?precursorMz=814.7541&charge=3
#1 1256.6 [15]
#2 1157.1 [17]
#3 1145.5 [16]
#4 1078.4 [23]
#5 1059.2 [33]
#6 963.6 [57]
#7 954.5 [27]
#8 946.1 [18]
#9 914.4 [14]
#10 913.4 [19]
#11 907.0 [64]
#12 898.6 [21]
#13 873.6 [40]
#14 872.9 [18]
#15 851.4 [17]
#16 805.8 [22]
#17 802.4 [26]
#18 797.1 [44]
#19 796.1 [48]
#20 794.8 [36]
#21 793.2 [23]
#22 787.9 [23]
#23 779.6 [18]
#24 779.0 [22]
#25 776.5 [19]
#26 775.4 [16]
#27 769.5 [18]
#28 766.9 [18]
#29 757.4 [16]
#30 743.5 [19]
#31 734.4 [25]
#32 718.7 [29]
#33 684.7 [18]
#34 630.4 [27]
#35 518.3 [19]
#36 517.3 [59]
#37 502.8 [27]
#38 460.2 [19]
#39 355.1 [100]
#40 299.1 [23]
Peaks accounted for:
460.2: y4
517.3: y5
630.4: y6
743.5: y7
1145.5: y11
907.0: b19++
963.6: b20++
1078.4: b23++
1256.6: y12-NH3
954.5: b20-H2O++
518.3: y5 13C
Best hit: DVKPAVGAAGESSQSDAEILGTALR
How sure: 90%
Elemental formula: C102H172N30O39 | Calculated mass: 2441.2398 Da | Precursor error: +0.3 ppm | Bonds covered: 6 of 24 | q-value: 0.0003 | Source protein: Uncharacterized protein (KP509_07G008500, A0A8T2U9P8) | Residues: 78-102 | Neutral mass: 2441.240 Da | Stretches of unproven order: D1-Q14, S15-E18, T22-A23, L24-R25

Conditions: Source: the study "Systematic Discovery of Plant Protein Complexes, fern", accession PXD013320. The biological material was derived from Ceratopteris richardii. Experimental condition: run type: fraction series; material: frond extract; extract: native extract, size exclusion chromatography. Digestion protease: trypsin. Analysis was carried out on Orbitrap Fusion. Fragment m/z values are accurate only to about 0.5.